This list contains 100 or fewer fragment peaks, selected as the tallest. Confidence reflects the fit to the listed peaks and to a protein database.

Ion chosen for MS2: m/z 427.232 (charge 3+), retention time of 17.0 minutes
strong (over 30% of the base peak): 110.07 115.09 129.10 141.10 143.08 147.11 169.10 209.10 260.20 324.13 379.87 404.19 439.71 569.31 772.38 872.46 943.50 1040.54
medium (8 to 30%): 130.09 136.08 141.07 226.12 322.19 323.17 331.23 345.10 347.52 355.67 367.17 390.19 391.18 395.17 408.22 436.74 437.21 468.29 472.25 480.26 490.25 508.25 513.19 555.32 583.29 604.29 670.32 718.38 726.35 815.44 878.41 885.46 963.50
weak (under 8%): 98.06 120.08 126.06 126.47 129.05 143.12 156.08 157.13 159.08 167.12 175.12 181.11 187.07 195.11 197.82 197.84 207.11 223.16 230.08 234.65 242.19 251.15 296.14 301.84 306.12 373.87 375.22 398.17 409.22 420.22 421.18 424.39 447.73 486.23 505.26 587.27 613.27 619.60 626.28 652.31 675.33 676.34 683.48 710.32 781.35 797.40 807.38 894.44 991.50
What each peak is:
imm. H: 110.07
a2: 115.09
y1-H2O: 129.10
y1-NH3: 130.09
imm. Y: 136.08
AP-CO internal: 141.10
b2: 143.08
y1: 147.11
PP-CO internal: 167.12
AP internal: 169.10
HA-CO internal: 181.11
PP internal: 195.11
HA internal: 209.10
PAG internal: 226.12
y4++: 234.65
y2-H2O: 242.19
y2: 260.20
SHA internal: 296.14
HAI internal: 322.19
PPAG internal: 323.17
y3: 331.23
y10+++: 347.52
y11+++: 379.87
b5: 408.22
SHAI internal: 409.22
PPAGP internal: 420.22
y8++: 436.74
y4: 468.29
y9++: 472.25
y5: 555.32
y11++: 569.31
PPAGPY internal: 583.29
y6: 718.38
y7: 815.44
y8: 872.46
y9: 943.50
y10: 1040.54
Suggested sequence: AAPPAGPYSHAIK
Probability correct: 99%
PTMs: none; Chemical formula: C59H90N16O16; Monoisotopic mass: 1278.6721 Da; Share of listed intensity explained: 63%; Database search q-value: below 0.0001; Taxon: Sordaria macrospora

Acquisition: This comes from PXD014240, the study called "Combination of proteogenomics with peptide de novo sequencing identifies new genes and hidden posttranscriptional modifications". Sample organism: Sordaria macrospora. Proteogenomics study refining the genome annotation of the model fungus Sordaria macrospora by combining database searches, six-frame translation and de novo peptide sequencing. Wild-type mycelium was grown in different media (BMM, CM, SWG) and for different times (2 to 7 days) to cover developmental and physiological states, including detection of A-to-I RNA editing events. Sample conditions: strain: R19027 (wild type); genotype: wild type; genome: PRJNA391581; material: mycelium; time: 7 days; medium: BMM liquid medium; method: trypsin digestion, pH 8. Digestion of the proteins employed trypsin.